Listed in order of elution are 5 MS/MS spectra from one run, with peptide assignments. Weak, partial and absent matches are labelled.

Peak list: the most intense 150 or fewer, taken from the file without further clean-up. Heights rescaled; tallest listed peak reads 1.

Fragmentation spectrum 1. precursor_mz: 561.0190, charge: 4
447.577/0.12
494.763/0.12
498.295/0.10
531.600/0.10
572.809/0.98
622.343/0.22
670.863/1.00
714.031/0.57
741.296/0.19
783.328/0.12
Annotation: y8^2 494.763; y10^2 572.809; y11^2 622.343; y12^2 670.863; y12^3 447.577; b6 741.296
Possible identities: {"IC(cam)HTNN(deam)C(cam)PVGVASQREELR": "50%", "IC(cam)HTN(deam)NC(cam)PVGVASQREELR": "35%", "another sequence or form": "15%"}
Precursor neutral mass: 2240.047 Da

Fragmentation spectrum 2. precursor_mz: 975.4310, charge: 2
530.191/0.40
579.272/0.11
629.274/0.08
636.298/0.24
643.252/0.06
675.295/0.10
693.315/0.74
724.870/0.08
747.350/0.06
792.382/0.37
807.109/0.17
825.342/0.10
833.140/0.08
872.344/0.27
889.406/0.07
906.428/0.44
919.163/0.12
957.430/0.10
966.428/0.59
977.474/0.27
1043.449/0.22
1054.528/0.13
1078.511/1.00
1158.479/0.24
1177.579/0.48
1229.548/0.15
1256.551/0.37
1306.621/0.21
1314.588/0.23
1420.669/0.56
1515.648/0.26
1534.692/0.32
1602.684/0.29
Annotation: y6 579.272; y7 636.298; y8 693.315; y9 792.382; y10 906.428; y11 977.474; y12 1078.511; y13 1177.579; y14 1306.621; y15 1420.669; b5 530.191; b8 872.344; b11 1158.479; b16 1515.648; b17 1602.684; y8-18 675.295; y10-17 889.406; prec-18^2 966.428
Possible identities: {"M(ox)VGEN(-nh3)NEVTANVGGGSSSNK": "60%", "M(ox)VGENN(-nh3)EVTANVGGGSSSNK": "5%", "another sequence or form": "35%"}
Precursor neutral mass: 1948.847 Da

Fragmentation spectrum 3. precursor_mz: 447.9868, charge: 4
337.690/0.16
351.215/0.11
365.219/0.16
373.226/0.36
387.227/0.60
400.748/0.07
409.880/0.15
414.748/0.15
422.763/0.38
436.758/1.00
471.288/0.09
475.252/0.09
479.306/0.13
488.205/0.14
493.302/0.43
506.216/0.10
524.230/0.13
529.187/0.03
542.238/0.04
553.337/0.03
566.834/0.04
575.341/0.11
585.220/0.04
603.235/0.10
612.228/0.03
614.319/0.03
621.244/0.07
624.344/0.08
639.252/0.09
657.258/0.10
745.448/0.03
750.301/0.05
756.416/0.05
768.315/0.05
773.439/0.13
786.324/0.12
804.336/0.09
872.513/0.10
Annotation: y4 542.238; y5 657.258; y6 804.336; b5^2 337.690; b6 773.439; b6^2 387.227; b7 872.513; b7^2 436.758; b8^2 493.302; b9^2 566.834; b10^2 624.344; y4-18 524.230; y5-18 639.252; y6-18 786.324; b6-17 756.416; a6 745.448; internal VLFD 475.252; internal LFDE(al) 529.187
Possible identities: {"RRPYTVVLFDEIEK with an aluminium ion in place of three protons (+23.958 Da) (unlocalised)": "40%", "another sequence or form": "60%"}
Precursor neutral mass: 1787.918 Da

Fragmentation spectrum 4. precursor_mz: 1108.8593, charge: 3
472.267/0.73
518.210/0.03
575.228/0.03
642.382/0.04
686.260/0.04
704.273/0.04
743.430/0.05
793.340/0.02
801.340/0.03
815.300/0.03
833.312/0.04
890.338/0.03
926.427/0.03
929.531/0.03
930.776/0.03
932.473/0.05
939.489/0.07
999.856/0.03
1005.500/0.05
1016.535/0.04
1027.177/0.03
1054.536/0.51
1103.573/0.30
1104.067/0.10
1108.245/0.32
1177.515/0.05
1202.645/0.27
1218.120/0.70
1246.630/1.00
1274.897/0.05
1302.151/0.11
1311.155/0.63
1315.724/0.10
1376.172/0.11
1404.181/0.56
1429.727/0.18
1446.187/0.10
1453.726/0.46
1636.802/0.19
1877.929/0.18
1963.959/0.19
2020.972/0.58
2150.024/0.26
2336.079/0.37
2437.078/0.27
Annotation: y6 642.382; y7 743.430; y9 1016.535; y10 1103.573; y11 1202.645; y12 1315.724; y17^2 939.489; y19^2 1054.536; y22^2 1218.120; y23^2 1246.630; y24^2 1311.155; y26^2 1404.181; b5 518.210; b6 575.228; b7 704.273; b8 833.312; b9 890.338; y24-18^2 1302.151; y27-17^2 1446.187; b7-18 686.260; b8-18 815.300
Possible identities: {"AESETGEEGPMVTESD(-h2o)IQHIVSSWTGIPVEK": "30%", "AESETGEEGPMVTES(-h2o)DIQHIVSSWTGIPVEK": "5%", "another sequence or form": "65%"}
Precursor neutral mass: 3323.556 Da

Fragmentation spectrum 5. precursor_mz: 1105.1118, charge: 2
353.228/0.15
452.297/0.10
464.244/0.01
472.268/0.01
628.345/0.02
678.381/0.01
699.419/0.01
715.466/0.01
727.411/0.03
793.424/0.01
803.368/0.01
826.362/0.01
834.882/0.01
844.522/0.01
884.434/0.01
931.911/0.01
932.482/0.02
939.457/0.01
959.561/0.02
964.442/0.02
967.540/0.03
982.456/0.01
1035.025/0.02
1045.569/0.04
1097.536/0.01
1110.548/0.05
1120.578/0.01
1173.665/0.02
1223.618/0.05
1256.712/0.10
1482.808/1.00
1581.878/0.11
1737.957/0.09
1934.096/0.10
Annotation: y6 715.466; y7 844.522; y8 959.561; y11 1256.712; y13 1482.808; y14 1581.878; y15 1737.957; y17 1934.096; y17^2 967.540; b5 628.345; b6 727.411; a6 699.419; internal PVK(fo)VPE 678.381
Possible identities: {"FQPVK(fo)VPEPTVDETIQILK": "40%", "another sequence or form": "60%"}
Precursor neutral mass: 2208.209 Da

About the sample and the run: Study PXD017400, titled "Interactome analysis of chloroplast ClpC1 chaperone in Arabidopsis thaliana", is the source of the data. The sample originates from Arabidopsis thaliana. Sample conditions: material: rosette leaf, StrepTactin affinity eluate. Protease: trypsin. Instrument: Q Exactive.